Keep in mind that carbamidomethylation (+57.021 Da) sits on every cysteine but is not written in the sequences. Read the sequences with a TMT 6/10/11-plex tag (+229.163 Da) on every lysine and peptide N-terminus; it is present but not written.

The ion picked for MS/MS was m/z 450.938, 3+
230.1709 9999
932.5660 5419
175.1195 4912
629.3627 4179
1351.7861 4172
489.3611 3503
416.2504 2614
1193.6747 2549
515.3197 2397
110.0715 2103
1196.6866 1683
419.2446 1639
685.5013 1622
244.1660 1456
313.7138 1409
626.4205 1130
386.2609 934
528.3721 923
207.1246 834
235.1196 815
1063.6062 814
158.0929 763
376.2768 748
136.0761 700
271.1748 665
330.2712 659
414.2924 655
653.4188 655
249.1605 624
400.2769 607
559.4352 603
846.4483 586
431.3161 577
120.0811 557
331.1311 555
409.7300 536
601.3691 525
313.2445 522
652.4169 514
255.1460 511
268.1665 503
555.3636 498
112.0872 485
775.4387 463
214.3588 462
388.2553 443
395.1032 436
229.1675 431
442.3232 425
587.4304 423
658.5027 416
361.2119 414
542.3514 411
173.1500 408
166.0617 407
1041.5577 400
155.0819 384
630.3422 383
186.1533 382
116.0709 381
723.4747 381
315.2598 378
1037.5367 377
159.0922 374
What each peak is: 230.1709 whole tag, 932.5660 b4, 175.1195 y1, 419.2446 y3, 1063.6062 b5, 158.0929 y1-NH3, 271.1748 y2-NH3, 559.4352 a1, 112.0872 imm(R-NH3), 587.4304 b1, 658.5027 a2
Call: KVMDMIR
Estimated confidence: very likely
Backbone bonds with an ion: 4 of 6
Protein: Vacuolar protein sorting-associated protein 11 homolog (VPS11, Q9H270)
Position in protein: 866-872
Protein's organism: Homo sapiens

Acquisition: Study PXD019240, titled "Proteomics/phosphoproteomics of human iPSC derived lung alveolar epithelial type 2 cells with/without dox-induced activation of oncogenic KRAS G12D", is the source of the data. Origin (species): Homo sapiens. Recorded for this sample: strain: iPSC line with NKX2-1 GFP and SFTPC tdTomato reporters; material: iPSC-derived alveolar epithelial type 2 cells; genotype: doxycycline-inducible KRAS G12D in AAVS1; extract: whole proteome; tmt mix: doxycycline vs vehicle. Peptides were produced with trypsin as the protease. Tandem mass spectra were obtained on Q Exactive HF-X. Peaks come from MaxQuant's processed lists, in which most multiply charged fragments are given as 1+.